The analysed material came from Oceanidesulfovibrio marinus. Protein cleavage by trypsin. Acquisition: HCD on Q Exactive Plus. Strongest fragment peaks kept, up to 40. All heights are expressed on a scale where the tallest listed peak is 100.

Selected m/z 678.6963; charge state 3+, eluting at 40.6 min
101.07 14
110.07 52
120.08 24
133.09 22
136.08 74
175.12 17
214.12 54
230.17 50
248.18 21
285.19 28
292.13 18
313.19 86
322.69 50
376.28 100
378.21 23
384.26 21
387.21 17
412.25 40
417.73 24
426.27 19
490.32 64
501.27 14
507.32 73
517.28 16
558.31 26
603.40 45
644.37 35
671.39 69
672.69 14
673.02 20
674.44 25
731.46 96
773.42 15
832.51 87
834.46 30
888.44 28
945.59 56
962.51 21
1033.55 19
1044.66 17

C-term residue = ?
Lysine, symbol K.

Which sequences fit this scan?
(tmt)-AEQLYQALDEHMK(tmt)
Est. probability: 99%

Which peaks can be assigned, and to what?
101.07 immonium Q, 110.07 immonium H, 136.08 immonium Y, 230.17 intact tag, 292.13 internal YQ, 313.19 internal QAL, 322.69 y3^2, 376.28 y1, 378.21 y4-18^2, 387.21 y4^2, 501.27 y6^2, 507.32 y2, 558.31 b3, 644.37 y3, 671.39 b4, 672.69 parent-18^3, 673.02 parent-17^3, 773.42 y4, 834.46 b5, 888.44 y5, 962.51 b6, 1033.55 b7

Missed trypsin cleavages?
None were missed.

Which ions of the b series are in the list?
b3, b4, b5, b6 and b7.

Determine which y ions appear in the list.
y1, y2, y3, y4, y5 and y6.